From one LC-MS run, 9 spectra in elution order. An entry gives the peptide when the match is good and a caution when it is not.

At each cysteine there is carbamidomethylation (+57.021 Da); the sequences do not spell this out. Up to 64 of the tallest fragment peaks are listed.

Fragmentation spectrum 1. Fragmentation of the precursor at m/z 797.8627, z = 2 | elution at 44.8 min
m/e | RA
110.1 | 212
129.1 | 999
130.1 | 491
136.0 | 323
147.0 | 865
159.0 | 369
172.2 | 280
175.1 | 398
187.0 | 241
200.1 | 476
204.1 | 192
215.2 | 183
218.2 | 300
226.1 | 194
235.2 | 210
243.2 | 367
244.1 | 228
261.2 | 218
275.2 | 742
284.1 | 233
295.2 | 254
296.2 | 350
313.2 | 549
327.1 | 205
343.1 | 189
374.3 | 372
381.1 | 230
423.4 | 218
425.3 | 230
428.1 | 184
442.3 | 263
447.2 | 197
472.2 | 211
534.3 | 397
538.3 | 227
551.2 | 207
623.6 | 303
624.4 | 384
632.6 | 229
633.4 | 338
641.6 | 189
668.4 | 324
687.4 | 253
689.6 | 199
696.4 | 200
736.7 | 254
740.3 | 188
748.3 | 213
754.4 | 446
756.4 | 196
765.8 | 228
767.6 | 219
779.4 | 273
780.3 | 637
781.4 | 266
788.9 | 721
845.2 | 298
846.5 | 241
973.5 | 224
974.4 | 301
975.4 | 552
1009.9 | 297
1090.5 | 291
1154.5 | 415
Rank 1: QALQN(+0.98)GM(+15.99)SDVSGGWK
Probability: 0.90
Modified residues: deamidation on N5 and oxidation on M7
Chemical formula: C66H103N19O25S
Intensity explained: 34%
Backbone bonds with an ion: 8 of 14
Source protein: Uncharacterized protein (SPN3US_0031, G5DEC4)
Order not fixed by the main ion series: Q1-A2, N5-S8, G12-W14
Peaks accounted for: 129.1: y1-H2O, 147.0: y1, 788.9: precursor-H2O 2+, 313.2: b3, 200.1: b2, 1154.5: y11, 534.3: y5, 159.0: immonium W, 296.2: b3-NH3, 633.4: y6, 172.2: a2, 295.2: b3-H2O, 538.3: b5-H2O, 423.4: b4-H2O, 748.3: y7, 447.2: y4

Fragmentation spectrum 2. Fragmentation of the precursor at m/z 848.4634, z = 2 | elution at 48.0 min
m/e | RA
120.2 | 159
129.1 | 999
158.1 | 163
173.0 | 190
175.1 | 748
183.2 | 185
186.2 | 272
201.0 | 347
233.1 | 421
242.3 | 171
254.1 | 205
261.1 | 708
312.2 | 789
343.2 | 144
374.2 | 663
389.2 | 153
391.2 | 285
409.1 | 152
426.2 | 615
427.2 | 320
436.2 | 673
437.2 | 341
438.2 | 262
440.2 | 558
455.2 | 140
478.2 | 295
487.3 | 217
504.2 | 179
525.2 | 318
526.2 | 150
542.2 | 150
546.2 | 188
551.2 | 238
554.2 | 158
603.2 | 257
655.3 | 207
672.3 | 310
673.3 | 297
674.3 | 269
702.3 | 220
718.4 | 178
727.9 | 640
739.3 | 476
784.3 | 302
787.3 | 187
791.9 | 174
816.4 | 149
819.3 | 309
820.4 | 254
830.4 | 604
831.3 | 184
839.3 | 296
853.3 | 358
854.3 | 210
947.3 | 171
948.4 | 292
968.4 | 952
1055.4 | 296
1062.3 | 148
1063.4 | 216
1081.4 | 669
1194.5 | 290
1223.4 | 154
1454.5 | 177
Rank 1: IKPYLLNN(+0.98)GQNPPAR
Probability: 0.65
Next best: IKPYLLN(+0.98)NGQNPPAR 0.30
The doubt is over which residue is modified.
Peaks accounted for, taking the likeliest candidate: 968.4: y9, 175.1: y1, 1081.4: y10, 727.9: y13 2+, 440.2: y4, 739.3: y7, 839.3: precursor-H2O 2+, 1194.5: y11, 791.9: y14 2+, 242.3: b2, 158.1: y1-NH3, 554.2: y5, 343.2: y3

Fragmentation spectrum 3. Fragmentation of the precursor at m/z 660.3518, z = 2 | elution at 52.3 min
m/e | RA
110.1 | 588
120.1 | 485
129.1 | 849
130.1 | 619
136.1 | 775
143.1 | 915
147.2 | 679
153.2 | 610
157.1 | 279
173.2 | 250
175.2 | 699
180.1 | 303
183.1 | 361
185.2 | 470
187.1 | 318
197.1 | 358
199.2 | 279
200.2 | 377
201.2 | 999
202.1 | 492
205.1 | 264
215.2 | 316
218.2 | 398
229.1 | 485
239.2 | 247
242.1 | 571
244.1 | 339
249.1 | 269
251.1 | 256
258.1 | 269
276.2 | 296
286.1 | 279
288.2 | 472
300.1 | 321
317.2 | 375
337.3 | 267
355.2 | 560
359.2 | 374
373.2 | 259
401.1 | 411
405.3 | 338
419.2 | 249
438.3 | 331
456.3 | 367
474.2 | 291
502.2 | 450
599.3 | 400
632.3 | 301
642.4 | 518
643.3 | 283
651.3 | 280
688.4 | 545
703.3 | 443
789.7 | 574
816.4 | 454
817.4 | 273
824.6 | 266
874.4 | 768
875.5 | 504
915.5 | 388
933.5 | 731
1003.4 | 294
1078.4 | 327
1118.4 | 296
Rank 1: (+42.01)-AQYVLAEQVTR
Probability: 0.80
Peaks accounted for: 136.1: immonium Y, 175.2: y1, 242.1: b2, 688.4: b6, 816.4: y7, 703.3: y6, 599.3: b5-H2O, 915.5: y8, 405.3: b3, 1078.4: y9, 632.3: y5, 276.2: y2, 651.3: precursor-H2O 2+, 157.1: y1-H2O, 258.1: y2-H2O

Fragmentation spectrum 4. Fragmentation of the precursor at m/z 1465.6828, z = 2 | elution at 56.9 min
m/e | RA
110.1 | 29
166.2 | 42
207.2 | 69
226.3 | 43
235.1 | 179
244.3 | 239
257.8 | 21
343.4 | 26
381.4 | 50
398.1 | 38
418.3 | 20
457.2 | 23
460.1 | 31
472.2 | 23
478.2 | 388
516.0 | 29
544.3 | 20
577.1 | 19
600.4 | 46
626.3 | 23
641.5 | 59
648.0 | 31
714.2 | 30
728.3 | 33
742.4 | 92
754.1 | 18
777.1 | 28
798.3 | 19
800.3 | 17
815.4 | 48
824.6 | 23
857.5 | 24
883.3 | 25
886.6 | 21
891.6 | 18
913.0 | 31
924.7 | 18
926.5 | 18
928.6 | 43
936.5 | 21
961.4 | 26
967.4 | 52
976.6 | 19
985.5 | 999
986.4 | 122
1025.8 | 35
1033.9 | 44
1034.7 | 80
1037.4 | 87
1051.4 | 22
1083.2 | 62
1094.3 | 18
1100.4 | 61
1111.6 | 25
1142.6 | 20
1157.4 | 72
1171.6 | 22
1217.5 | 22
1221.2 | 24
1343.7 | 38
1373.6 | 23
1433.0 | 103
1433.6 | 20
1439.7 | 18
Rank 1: LTQEQM(+15.99)DNFRQEVHGN(+0.98)GLSSYPHPK picked at isotope +1
Probability: 0.90
Modified residues: oxidation on M6 and deamidation on N16
Chemical formula: C125H189N37O43S
Intensity explained: 61%
Backbone bonds with an ion: 15 of 24
Order not fixed by the main ion series: L1-Q3, M6-D7, N8-V13, P24-K25
Peaks accounted for: 985.5: y9, 478.2: y4, 244.3: y2, 986.4: y9 M+1, 1034.7: y18 2+, 1157.4: y11, 1100.4: y10, 641.5: y5, 967.4: y9-H2O, 381.4: y3, 815.4: y7, 600.4: b5, 928.6: y8, 226.3: y2-H2O, 728.3: y6, 648.0: y12 2+, 110.1: immonium H, 343.4: b3, 472.2: b4

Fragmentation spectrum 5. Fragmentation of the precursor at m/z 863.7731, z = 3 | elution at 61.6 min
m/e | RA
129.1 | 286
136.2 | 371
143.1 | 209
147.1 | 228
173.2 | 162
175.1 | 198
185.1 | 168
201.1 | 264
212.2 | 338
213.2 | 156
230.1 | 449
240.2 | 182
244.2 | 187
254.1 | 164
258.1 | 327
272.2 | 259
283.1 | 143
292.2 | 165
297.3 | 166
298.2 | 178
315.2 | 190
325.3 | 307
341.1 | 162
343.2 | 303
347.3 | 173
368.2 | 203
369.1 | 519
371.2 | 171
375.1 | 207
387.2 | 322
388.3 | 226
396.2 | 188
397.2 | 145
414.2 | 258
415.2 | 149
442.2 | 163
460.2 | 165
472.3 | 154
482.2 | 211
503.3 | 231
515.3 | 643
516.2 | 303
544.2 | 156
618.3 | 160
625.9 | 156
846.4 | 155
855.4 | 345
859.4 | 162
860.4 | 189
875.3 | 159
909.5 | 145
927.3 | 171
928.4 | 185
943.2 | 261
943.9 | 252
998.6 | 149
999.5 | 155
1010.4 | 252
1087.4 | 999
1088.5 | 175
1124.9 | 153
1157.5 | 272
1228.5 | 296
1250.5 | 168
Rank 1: AASLAYQN(+0.98)AVTAVSADKPDSIPAAEK
Probability: 0.65
Next best: AASLAYQ(+0.98)NAVTAVSADKPDSIPAAEK 0.10
The doubt is over which residue is modified.
Peaks accounted for, taking the likeliest candidate: 515.3: y5, 230.1: b3, 136.2: immonium Y, 212.2: b3-H2O, 258.1: y5 2+ or y2-H2O, 343.2: b4, 129.1: y1-H2O, 1157.5: b24 2+, 943.2: y19 2+, 414.2: b5, 147.1: y1, 143.1: b2, 396.2: b5-H2O, 347.3: y3, 927.3: y9, 909.5: y9-H2O

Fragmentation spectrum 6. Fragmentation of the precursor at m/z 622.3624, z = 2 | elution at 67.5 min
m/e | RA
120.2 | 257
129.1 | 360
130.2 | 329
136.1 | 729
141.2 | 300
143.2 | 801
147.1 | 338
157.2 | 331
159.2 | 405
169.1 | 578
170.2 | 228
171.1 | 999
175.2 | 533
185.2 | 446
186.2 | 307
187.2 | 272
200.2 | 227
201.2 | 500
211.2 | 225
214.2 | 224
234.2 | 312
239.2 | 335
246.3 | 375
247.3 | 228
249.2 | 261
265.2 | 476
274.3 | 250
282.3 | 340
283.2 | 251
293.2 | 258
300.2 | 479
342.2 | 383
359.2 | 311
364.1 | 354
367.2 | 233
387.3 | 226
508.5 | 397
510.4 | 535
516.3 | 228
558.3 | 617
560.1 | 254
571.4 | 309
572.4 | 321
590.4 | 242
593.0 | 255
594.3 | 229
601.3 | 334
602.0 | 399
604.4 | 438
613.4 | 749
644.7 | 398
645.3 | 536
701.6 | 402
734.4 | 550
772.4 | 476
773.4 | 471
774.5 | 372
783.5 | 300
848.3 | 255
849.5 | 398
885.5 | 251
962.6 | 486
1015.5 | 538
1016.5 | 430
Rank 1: (+26.02)-VRLDYVIPSR
Probability: 0.80
Peaks accounted for: 613.4: precursor-H2O 2+, 136.1: immonium Y, 734.4: y6, 510.4: b4, 175.2: y1, 962.6: y8, 265.2: b2-NH3, 772.4: b6, 849.5: y7, 282.3: b2, 359.2: y3, 571.4: y5, 560.1: y9 2+, 885.5: b7, 367.2: a3

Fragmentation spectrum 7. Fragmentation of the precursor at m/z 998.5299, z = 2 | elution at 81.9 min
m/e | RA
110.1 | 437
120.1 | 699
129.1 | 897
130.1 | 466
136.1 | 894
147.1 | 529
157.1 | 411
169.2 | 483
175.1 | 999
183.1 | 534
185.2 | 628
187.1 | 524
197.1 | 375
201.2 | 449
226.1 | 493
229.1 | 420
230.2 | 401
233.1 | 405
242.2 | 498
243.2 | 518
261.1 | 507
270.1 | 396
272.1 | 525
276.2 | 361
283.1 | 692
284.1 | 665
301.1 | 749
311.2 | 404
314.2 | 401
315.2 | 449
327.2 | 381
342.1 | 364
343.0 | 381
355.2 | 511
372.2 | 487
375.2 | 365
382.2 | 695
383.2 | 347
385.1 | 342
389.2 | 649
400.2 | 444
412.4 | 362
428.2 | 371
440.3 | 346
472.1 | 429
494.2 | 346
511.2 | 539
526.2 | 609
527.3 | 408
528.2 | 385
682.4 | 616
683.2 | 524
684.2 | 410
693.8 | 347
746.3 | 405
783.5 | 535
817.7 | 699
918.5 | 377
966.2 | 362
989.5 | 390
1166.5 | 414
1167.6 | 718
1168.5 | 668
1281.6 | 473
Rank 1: EGNVEWLGSNLLGVHTIR picked at isotope +2
Probability: 0.90
Modified residues: none
Chemical formula: C88H140N26O27
Intensity explained: 20%
Backbone bonds with an ion: 8 of 17
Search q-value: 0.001
Source protein: Uncharacterized protein (SPN3US_0262, G5DF05)
Order not fixed by the main ion series: E1-G2, E5-L7, G8-L12, G13-V14, T16-I17
Peaks accounted for: 175.1: y1, 301.1: b3, 389.2: y3, 682.4: y6, 526.2: y4, 511.2: b5-H2O, 187.1: b2, 400.2: b4, 110.1: immonium H, 1166.5: y11, 157.1: y1-H2O

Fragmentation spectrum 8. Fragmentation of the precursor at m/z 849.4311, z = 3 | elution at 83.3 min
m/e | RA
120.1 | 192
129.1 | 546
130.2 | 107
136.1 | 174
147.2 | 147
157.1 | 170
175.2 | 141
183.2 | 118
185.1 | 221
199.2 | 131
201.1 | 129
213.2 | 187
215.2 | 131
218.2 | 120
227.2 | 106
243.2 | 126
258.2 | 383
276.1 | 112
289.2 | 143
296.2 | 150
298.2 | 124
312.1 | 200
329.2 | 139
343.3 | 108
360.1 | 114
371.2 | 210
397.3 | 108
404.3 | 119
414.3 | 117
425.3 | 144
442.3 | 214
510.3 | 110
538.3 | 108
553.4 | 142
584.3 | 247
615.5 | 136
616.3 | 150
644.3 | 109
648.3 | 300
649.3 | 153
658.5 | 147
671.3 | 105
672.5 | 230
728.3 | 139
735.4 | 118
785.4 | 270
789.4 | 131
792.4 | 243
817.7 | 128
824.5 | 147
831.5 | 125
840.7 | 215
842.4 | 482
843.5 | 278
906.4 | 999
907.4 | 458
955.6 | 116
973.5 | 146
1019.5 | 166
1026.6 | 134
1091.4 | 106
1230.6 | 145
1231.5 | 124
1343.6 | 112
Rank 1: GAELAN(+0.98)SFKPDVIIALGGGSPM(+15.99)DAAK
Probability: 0.90
Modified residues: deamidation on N6 and oxidation on M22
Chemical formula: C111H180N28O38S
Intensity explained: 49%
Backbone bonds with an ion: 17 of 25
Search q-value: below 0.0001
Order not fixed by the main ion series: G1-A2, N6-S7, F8-V12, I14-A15
Peaks accounted for: 906.4: y10, 129.1: b2, 907.4: y10 M+1, 258.2: b3, 648.3: y6, 792.4: y8, 672.5: b13 2+, 840.7: b17-H2O 2+, 442.3: b5, 371.2: b4, 120.1: immonium F, 1019.5: y11, 649.3: y6 M+1, 147.2: y1, 1230.6: b12, 289.2: y3, 201.1: y2-NH3, 1231.5: b12 M+1, 218.2: y2, 404.3: y4, 735.4: y7, 276.1: y5 2+, 1343.6: b13, 510.3: y11 2+, 644.3: b7

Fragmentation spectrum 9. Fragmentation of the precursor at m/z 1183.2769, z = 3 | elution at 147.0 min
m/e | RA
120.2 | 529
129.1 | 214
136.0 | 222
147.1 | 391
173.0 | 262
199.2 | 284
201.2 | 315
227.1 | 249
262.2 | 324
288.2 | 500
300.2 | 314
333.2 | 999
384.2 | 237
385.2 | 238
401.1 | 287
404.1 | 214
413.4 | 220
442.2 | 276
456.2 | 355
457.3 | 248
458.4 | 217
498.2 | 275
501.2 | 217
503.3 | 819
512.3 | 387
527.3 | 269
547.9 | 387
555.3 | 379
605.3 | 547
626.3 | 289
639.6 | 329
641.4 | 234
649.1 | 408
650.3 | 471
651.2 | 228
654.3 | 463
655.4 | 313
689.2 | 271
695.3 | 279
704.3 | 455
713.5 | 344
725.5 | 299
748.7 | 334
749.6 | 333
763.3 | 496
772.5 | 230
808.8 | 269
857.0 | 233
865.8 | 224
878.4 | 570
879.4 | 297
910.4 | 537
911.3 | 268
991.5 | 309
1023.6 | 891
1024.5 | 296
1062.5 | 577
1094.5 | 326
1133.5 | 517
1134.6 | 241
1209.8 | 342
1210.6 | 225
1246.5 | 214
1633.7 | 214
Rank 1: (+26.02)-KGTEIVANAIADSEAFSIAGGGDTLAAIDLFGIADK
Probability: 0.80
Peaks accounted for: 333.2: y3, 1023.6: b10, 503.3: y5, 1062.5: y10, 878.4: y8, 605.3: b12 2+, 910.4: b9, 120.2: immonium F, 1133.5: y11, 763.3: y7, 650.3: y6, 654.3: b6, 649.1: b13 2+, 147.1: y1, 512.3: b10 2+, 547.9: b11 2+, 555.3: b5, 456.2: b9 2+, 713.5: b14 2+, 748.7: b15 2+, 1094.5: b11, 262.2: y2, 991.5: y9, 725.5: b7, 879.4: y8 M+1, 1024.5: b10 M+1, 626.3: a6, 442.2: b4, 527.3: a5, 911.3: b9 M+1, 1134.6: y11 M+1, 857.0: b17-H2O 2+, 651.2: y6 M+1, 865.8: b17 2+, 1246.5: y12, 129.1: y1-H2O, 1633.7: y17

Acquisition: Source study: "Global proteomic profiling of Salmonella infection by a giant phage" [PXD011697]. Species sampled: Salmonella phage SPN3US. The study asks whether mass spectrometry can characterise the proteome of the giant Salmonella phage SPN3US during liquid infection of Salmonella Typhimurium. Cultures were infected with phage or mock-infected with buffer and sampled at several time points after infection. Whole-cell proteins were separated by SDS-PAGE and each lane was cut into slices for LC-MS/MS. Experimental condition: material: cells; medium: M9CA medium with glucose. Protein digestion was performed with trypsin. For these measurements the instrument was Orbitrap Fusion Lumos. Fragment tolerance: 0.5 m/z.